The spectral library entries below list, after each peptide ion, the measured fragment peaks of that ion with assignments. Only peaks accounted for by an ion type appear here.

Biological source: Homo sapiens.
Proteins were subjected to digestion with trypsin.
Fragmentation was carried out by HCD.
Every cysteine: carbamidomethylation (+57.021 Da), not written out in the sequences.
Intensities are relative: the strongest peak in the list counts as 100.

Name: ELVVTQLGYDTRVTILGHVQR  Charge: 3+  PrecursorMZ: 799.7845
pico 136.077 intens. 32 Imm-Y
pico 171.150 intens. 4 internal VV-CO
pico 175.120 intens. 7 y1
pico 199.145 intens. 4 internal VV
pico 201.125 intens. 4 internal VT
pico 215.141 intens. 39 a2
pico 225.125 intens. 7 b2-H2O
pico 230.115 intens. 5 internal TQ
pico 243.136 intens. 57 b2
pico 311.175 intens. 3 internal VTQ-H2O
pico 324.194 intens. 18 b3-H2O
pico 329.186 intens. 3 internal VTQ
pico 342.205 intens. 31 b3
pico 413.279 intens. 3 a4
pico 423.260 intens. 5 b4-H2O
pico 441.273 intens. 5 b4
pico 524.315 intens. 7 b5-H2O
pico 596.332 intens. 9 y5
pico 640.388 intens. 44 y11^2+
pico 652.369 intens. 3 b6-H2O
pico 697.900 intens. 6 y12^2+
pico 709.415 intens. 7 y6
pico 779.433 intens. 9 y13^2+
pico 807.944 intens. 61 y14^2+
pico 822.495 intens. 3 y7
pico 864.486 intens. 43 y15^2+
pico 920.003 intens. 12 y16-NH3^2+
pico 923.547 intens. 3 y8
pico 928.517 intens. 29 y16^2+
pico 970.042 intens. 3 y17-H2O^2+
pico 979.042 intens. 100 y17^2+
pico 1020.059 intens. 6 y18-NH3^2+
pico 1028.578 intens. 72 y18^2+
pico 1069.600 intens. 3 y19-NH3^2+
pico 1078.112 intens. 30 y19^2+
How sure: 99%

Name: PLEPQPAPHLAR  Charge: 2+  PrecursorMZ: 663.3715
pico 175.120 intens. 6 y1
pico 183.150 intens. 20 a2
pico 211.145 intens. 38 b2
pico 226.120 intens. 20 internal PQ
pico 243.137 intens. 2 internal LE
pico 246.158 intens. 3 y2
pico 312.194 intens. 2 a3
pico 322.181 intens. 2 b3-H2O
pico 340.188 intens. 80 b3
pico 381.227 intens. 2 y7^2+
pico 436.742 intens. 3 y8-NH3^2+
pico 493.782 intens. 62 y9^2+
pico 549.299 intens. 33 y10-H2O^2+
pico 558.303 intens. 10 y10^2+
pico 565.301 intens. 9 b5
pico 593.351 intens. 15 y5
pico 654.372 intens. 2 precursor-H2O^2+
pico 654.863 intens. 8 precursor-NH3^2+
pico 733.389 intens. 2 b7
pico 761.445 intens. 44 y7
pico 889.504 intens. 3 y8
pico 986.557 intens. 100 y9
pico 1115.610 intens. 8 y10
pico 1151.631 intens. 2 b11
How sure: 99%

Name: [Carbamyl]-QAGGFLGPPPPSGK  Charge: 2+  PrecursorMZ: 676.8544
pico 101.071 intens. 19 Imm-Q
pico 120.081 intens. 43 Imm-F
pico 127.087 intens. 7 internal GP-CO
pico 129.066 intens. 11 internal AG
pico 129.102 intens. 44 y1-H2O
pico 130.087 intens. 20 y1-NH3
pico 144.077 intens. 21 a1
pico 147.113 intens. 39 y1
pico 155.082 intens. 12 internal GP
pico 171.113 intens. 8 internal LG
pico 172.072 intens. 71 b1
pico 204.134 intens. 9 y2
pico 226.083 intens. 13 b2-NH3
pico 243.109 intens. 27 b2
pico 283.103 intens. 27 b3-NH3
pico 300.130 intens. 23 b3
pico 333.157 intens. 8 internal AGGF
pico 340.125 intens. 35 b4-NH3
pico 357.151 intens. 83 b4
pico 388.220 intens. 17 y4
pico 467.260 intens. 8 y5-H2O
pico 476.222 intens. 15 a5
pico 485.273 intens. 49 y5
pico 487.194 intens. 14 b5-NH3
pico 504.219 intens. 30 b5
pico 564.318 intens. 8 y6-H2O
pico 582.325 intens. 66 y6
pico 661.373 intens. 7 y7-H2O
pico 679.378 intens. 100 y7
pico 736.399 intens. 98 y8
pico 849.484 intens. 37 y9
pico 996.543 intens. 11 y10
pico 1110.595 intens. 14 y12
pico 1181.631 intens. 29 y13
How sure: 99%

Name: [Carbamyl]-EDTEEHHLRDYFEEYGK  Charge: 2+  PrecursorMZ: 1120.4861
pico 110.072 intens. 17 Imm-H
pico 129.102 intens. 18 y1-H2O
pico 130.087 intens. 6 y1-NH3
pico 136.076 intens. 8 Imm-Y
pico 147.113 intens. 11 y1
pico 204.134 intens. 27 y2
pico 367.198 intens. 44 y3
pico 478.230 intens. 11 y4-H2O
pico 496.240 intens. 22 y4
pico 625.284 intens. 14 y5
pico 772.354 intens. 11 y6
pico 784.274 intens. 10 b6
pico 797.376 intens. 28 y12^2+
pico 861.899 intens. 12 y13^2+
pico 864.354 intens. 8 b13-NH3^2+
pico 872.862 intens. 8 b13^2+
pico 921.328 intens. 7 b7
pico 928.872 intens. 17 b14-NH3^2+
pico 935.416 intens. 15 y7
pico 937.385 intens. 30 b14^2+
pico 976.941 intens. 31 y15^2+
pico 1018.918 intens. 13 b15^2+
pico 1034.448 intens. 14 y16^2+
pico 1038.912 intens. 8 b16-NH3^2+
pico 1047.431 intens. 12 b16^2+
pico 1111.479 intens. 16 precursor-H2O^2+
pico 1111.970 intens. 100 precursor-NH3^2+
pico 1206.544 intens. 10 y9
pico 1288.524 intens. 7 b10-NH3
pico 1305.545 intens. 10 b10
pico 1319.632 intens. 12 y10
pico 1456.684 intens. 14 y11
How sure: 99%